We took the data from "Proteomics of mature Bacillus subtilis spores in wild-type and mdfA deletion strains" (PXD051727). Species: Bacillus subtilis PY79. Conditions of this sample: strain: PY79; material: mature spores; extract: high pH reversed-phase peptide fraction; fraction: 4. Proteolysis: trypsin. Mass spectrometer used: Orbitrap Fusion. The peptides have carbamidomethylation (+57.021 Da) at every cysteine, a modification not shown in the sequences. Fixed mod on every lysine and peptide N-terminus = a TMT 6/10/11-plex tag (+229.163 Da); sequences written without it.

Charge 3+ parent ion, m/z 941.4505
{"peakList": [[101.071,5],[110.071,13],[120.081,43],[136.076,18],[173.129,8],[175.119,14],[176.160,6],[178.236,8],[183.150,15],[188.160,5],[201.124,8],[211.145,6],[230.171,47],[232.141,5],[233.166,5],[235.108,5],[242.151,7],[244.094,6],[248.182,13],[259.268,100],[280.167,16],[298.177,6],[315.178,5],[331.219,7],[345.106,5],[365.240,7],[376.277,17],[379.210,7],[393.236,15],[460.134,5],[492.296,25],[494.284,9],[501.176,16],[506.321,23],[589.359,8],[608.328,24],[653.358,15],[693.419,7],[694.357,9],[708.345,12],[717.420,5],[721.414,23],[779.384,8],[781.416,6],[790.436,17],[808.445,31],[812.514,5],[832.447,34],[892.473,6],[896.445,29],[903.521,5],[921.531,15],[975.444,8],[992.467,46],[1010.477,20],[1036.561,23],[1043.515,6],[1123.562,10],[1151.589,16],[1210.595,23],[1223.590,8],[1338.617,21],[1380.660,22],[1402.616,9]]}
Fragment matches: 101.071: Q immonium; 120.081: F immonium; 136.076: Y immonium; 175.119: y1; 230.171: whole tag; 232.141: y2; 280.167: internal PLS-H2O; 298.177: internal PLS; 365.240: a1; 379.210: y3; 393.236: b1; 492.296: y4; 506.321: b2; 589.359: b3-CH4SO; 653.358: b3; 694.357: y6; 717.420: b4-CH4SO; 781.416: b4; 832.447: b5-CH4SO; 896.445: b5; 992.467: y8-H2O; 1010.477: y8; 1043.515: b6; 1123.562: y9; 1210.595: y10; 1223.590: b8-CH4SO; 1338.617: b9-CH4SO; 1402.616: b9
Peptide candidates:
#1 YLM(+15.99)QDFEDDPLSIW(+15.99)NSDIFGR (prob. 75%)
Precursor neutral mass: 2821.330 Da